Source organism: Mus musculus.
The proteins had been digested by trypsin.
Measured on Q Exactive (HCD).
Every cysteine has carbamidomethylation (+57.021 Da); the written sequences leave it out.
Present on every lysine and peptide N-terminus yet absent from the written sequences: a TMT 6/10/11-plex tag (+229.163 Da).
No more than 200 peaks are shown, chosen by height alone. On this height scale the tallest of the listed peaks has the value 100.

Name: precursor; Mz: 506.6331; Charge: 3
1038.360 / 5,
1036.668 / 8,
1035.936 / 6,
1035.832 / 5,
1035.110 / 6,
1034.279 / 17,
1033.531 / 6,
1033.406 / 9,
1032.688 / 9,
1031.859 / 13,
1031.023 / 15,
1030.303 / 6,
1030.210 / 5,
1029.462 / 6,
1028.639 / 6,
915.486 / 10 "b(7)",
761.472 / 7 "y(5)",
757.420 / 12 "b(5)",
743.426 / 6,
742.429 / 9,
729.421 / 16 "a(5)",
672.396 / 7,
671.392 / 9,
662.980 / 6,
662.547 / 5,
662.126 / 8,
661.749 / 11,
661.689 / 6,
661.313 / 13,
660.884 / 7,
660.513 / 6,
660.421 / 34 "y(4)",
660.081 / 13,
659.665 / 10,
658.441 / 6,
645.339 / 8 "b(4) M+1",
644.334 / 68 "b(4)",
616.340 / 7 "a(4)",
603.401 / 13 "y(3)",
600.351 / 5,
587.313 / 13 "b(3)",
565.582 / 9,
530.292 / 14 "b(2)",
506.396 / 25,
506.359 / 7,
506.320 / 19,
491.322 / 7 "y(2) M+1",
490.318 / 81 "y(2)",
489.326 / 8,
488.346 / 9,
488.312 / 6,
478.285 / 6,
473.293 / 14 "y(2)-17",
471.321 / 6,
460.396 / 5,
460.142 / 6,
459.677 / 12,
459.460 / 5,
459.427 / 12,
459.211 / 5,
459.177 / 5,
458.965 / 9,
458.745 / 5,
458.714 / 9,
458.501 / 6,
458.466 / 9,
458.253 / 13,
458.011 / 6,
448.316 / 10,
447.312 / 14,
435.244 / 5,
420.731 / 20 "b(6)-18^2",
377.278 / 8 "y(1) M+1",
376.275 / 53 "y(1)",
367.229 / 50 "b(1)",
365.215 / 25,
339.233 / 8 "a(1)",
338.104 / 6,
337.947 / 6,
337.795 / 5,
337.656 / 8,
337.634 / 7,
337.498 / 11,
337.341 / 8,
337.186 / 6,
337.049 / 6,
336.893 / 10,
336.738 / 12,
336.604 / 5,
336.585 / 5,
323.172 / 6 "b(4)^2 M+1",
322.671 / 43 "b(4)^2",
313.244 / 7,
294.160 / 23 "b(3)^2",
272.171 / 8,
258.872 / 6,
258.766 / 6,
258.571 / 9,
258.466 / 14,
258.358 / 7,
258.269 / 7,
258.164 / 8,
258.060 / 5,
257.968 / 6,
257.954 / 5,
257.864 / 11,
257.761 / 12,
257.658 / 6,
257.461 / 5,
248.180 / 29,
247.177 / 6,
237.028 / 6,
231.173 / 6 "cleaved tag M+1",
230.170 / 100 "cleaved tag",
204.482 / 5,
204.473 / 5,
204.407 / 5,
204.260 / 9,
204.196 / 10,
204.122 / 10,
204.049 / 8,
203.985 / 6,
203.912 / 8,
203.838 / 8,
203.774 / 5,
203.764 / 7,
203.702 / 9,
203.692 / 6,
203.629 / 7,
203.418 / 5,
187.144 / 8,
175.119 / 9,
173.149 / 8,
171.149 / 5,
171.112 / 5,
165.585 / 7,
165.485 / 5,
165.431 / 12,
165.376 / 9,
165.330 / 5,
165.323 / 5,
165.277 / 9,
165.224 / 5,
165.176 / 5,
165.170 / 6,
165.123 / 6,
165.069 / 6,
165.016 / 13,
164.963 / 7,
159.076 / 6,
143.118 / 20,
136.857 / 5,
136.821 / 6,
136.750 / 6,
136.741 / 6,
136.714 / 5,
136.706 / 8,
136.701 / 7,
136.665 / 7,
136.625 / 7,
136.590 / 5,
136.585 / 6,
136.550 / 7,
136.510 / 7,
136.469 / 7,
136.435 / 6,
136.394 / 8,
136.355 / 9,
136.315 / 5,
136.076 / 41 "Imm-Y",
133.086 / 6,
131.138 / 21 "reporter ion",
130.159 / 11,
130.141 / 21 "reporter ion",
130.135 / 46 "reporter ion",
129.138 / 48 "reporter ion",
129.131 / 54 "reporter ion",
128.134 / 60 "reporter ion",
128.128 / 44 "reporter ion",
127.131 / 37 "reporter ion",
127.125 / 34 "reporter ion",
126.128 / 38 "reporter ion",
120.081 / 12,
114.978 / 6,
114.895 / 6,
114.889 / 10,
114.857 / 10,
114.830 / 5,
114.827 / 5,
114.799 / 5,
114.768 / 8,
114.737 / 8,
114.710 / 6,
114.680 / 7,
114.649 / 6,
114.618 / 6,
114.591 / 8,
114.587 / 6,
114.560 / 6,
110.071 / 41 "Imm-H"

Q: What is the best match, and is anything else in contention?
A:
1) HYGGLTGLNK [99%]

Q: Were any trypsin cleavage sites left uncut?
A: The peptide contains none.